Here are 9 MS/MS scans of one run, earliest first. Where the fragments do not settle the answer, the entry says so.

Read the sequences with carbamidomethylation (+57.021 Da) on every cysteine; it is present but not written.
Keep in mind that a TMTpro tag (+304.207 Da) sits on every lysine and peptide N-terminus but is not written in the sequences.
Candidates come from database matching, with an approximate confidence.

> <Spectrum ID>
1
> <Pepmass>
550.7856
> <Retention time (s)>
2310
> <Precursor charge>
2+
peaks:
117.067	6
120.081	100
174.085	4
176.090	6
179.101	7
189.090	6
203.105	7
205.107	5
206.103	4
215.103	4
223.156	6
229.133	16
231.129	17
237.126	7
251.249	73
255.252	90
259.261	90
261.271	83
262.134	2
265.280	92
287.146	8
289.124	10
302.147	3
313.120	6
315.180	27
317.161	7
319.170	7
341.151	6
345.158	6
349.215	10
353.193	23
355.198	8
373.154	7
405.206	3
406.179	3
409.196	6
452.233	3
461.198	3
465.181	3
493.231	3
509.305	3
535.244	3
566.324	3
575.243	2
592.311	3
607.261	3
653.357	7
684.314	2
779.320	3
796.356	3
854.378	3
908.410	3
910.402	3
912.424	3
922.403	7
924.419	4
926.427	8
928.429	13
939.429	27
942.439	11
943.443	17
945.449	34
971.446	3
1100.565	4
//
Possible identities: {"GFGSEGSR": "90%"}
PTMs: only the fixed ones
Molecular formula: C40[13C]7H74N12[15N]2O16
Share of listed intensity explained: 14%
Bonds covered: 4 of 7
Organism: Cricetulus griseus
Order not shown by the fragments: G1-F2, G6-R8
Peak identities: y3 at 319.17; y5 at 535.24; b2 at 509.31; b3 at 566.32; b4 at 653.36; y3-NH3 at 302.15; y6-NH3 at 575.24; precursor at 1100.57; imm. F at 120.08

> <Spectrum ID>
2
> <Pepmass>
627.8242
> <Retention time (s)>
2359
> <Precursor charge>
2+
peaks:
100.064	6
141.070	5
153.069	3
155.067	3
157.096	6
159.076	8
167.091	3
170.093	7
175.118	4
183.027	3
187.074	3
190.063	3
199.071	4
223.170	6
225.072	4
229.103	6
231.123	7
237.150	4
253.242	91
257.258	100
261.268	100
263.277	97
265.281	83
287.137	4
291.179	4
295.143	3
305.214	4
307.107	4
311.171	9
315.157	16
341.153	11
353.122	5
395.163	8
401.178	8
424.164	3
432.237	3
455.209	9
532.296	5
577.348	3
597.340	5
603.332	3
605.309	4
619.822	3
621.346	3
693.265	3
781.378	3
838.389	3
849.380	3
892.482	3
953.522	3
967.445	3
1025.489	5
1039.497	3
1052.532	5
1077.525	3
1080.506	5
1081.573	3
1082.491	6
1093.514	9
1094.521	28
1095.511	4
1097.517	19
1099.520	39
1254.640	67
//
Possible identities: {"TNTCGELR": "90%"}
PTMs: only the fixed ones
Molecular formula: C44[13C]7H88N14[15N]2O18S
Share of listed intensity explained: 11%
Bonds covered: 6 of 7
Organism: Cricetulus griseus
Order not shown by the fragments: N2-T3
Peak identities: y1 at 175.12; y7 at 849.38; b3 at 621.35; b4 at 781.38; b5 at 838.39; b6 at 967.45; b7 at 1080.51; b3-H2O at 603.33; a7 at 1052.53; precursor at 1254.64; tag ion at 305.21

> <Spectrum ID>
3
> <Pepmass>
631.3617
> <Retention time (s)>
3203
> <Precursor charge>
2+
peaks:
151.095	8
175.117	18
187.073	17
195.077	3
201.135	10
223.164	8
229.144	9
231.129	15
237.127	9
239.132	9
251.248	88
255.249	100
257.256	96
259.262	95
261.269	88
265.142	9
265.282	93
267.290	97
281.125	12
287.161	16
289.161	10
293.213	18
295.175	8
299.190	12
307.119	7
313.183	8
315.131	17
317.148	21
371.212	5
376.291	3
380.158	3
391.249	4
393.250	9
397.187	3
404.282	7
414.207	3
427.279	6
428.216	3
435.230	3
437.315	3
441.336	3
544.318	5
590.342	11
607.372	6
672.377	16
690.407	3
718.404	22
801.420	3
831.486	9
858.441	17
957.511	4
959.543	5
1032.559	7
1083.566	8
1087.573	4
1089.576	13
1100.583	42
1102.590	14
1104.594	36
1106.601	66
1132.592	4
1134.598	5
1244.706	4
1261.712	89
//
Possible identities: {"VGEQLQQR": "90%"}
PTMs: only the fixed ones
Molecular formula: C47[13C]7H93N15[15N]2O17
Share of listed intensity explained: 16%
Bonds covered: 7 of 7
Organism: Cricetulus griseus
Order not shown by the fragments: none
Peak identities: y1 at 175.12; y4 at 544.32; y5 at 672.38; y6 at 801.42; y7 at 858.44; b1 at 404.28; b3 at 590.34; b4 at 718.40; b5 at 831.49; b6 at 959.54; y3-NH3 at 414.21; a1 at 376.29; a4 at 690.41; precursor at 1261.71

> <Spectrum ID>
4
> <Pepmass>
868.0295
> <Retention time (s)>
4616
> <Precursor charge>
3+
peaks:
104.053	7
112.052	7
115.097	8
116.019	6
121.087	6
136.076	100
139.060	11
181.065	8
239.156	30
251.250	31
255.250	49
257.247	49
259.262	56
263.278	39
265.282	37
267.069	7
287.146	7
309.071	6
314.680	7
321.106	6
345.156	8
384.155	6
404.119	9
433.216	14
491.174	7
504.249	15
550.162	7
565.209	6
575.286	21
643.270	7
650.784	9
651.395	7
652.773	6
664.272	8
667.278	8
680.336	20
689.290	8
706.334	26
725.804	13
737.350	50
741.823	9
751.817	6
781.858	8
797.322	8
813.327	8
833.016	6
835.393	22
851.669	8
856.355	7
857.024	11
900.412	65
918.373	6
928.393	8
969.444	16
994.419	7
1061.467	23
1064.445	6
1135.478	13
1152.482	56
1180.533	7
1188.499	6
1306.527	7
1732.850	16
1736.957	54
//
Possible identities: {"QCSGYCENFGTCQMAANGSR": "90%"}
PTMs: only the fixed ones
Molecular formula: C97[13C]7H161N31[15N]2O37S4
Share of listed intensity explained: 38%
Bonds covered: 9 of 19
Order not shown by the fragments: Q1-S3, C6-F9, G10-T11, C12-Q13, N17-R20
Peak identities: y4 at 433.22; y5 at 504.25; y6 at 575.29; y7 at 706.33; y9 at 994.42; y11 at 1152.48; b3 at 680.34; b4 at 737.35; b5 at 900.41; y7-NH3 at 689.29; y7-NH3(2+) at 345.16; y11-NH3 at 1135.48; int. CEN at 404.12; int. CQMA at 491.17; imm. M at 104.05; imm. Y at 136.08

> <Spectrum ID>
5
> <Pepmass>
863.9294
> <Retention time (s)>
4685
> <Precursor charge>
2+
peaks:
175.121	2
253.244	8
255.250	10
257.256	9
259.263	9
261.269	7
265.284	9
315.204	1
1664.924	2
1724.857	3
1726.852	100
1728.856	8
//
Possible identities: {"CGEMAQAASAAVTR": "60%", "none of these": "40%"}
Peak identities: y1 at 175.12; precursor at 1726.85

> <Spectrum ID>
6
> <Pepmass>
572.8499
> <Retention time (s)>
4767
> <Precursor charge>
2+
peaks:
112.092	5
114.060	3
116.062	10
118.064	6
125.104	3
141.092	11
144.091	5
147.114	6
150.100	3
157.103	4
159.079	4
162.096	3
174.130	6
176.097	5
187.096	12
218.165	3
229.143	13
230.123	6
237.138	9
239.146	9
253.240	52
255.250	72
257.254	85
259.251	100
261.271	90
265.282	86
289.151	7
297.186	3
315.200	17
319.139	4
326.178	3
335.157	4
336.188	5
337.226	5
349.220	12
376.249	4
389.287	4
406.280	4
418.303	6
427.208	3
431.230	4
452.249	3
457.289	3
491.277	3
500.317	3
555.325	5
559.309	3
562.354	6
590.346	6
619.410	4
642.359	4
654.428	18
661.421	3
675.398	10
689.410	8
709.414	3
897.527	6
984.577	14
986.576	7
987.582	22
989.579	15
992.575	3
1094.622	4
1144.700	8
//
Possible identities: {"ADVVLPAR": "90%"}
PTMs: only the fixed ones
Molecular formula: C45[13C]7H90N12[15N]2O14
Share of listed intensity explained: 7%
Bonds covered: 4 of 7
Order not shown by the fragments: L5-R8
Peak identities: y6 at 654.43; b1 at 376.25; b2 at 491.28; b3 at 590.35; b4 at 689.41; y3-NH3 at 326.18; a3 at 562.35; a4 at 661.42; precursor at 1144.70

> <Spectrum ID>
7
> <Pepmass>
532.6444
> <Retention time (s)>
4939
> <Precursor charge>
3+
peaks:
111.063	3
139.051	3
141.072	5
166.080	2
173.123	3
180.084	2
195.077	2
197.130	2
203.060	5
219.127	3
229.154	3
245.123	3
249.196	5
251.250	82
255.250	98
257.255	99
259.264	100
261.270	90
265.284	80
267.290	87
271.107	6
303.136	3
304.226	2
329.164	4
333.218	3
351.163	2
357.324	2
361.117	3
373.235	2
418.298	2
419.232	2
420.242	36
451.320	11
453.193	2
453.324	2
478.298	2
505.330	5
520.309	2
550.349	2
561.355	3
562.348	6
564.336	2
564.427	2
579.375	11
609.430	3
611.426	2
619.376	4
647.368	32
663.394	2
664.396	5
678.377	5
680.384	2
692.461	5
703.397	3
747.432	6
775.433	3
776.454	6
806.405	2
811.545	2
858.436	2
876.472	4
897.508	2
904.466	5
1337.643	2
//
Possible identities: {"DLNQEIQK": "90%"}
PTMs: only the fixed ones
Molecular formula: C57[13C]14H120N14[15N]4O22
Share of listed intensity explained: 14%
Bonds covered: 6 of 7
Order not shown by the fragments: L2-N3
Peak identities: y1 at 451.32; y2 at 579.38; y3 at 692.46; b1 at 420.24; b3 at 647.37; b4 at 775.43; b5 at 904.47; y2-NH3 at 562.35; a2 at 505.33; a3 at 619.38; a4 at 747.43; a5 at 876.47

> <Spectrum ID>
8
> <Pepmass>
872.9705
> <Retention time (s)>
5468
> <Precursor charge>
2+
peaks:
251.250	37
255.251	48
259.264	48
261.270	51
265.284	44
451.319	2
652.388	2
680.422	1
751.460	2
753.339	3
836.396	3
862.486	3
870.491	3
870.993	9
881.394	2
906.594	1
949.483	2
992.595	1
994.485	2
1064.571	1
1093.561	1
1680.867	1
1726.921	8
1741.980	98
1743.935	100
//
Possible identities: {"SDMDQIVNSK": "90%"}
PTMs: only the fixed ones
Molecular formula: C61[13C]14H127N15[15N]4O25S
Share of listed intensity explained: 3%
Bonds covered: 5 of 9
Organism: Cricetulus griseus
Order not shown by the fragments: S1-D4, N8-S9
Peak identities: y1 at 451.32; y3 at 652.39; y4 at 751.46; y6 at 992.60; b4 at 753.34; b5 at 881.39; b6 at 994.49; b7 at 1093.56
Further peaks fit a co-eluting peptide: TEEGDLLQTK (2+, m/z 871.49): y3 at 680.42; b5 at 836.40; y5 at 906.59; b6 at 949.48

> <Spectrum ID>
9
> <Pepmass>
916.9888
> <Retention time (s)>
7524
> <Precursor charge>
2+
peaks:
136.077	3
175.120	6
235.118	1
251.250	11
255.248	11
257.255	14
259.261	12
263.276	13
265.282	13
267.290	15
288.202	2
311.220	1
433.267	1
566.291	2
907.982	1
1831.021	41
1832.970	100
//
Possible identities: {"QLYQTLTDYDIR": "90%"}
PTMs: only the fixed ones
Molecular formula: C76[13C]7H130N18[15N]2O26
Share of listed intensity explained: 47%
Bonds covered: 4 of 11
Order not shown by the fragments: L2-D8, Y9-D10
Peak identities: y1 at 175.12; y2 at 288.20; y4 at 566.29; b1 at 433.27; precursor-H2O(2+) at 907.98; precursor at 1832.97; imm. Y at 136.08

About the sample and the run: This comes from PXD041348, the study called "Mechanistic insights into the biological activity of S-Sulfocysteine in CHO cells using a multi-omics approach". Sampled organism(s): Cricetulus griseus. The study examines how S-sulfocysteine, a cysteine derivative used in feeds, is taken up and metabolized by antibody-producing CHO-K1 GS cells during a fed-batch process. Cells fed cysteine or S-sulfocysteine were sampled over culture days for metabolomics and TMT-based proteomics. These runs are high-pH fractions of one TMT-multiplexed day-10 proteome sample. The proteins were cleaved with trypsin. Spectra were acquired on timsTOF Pro.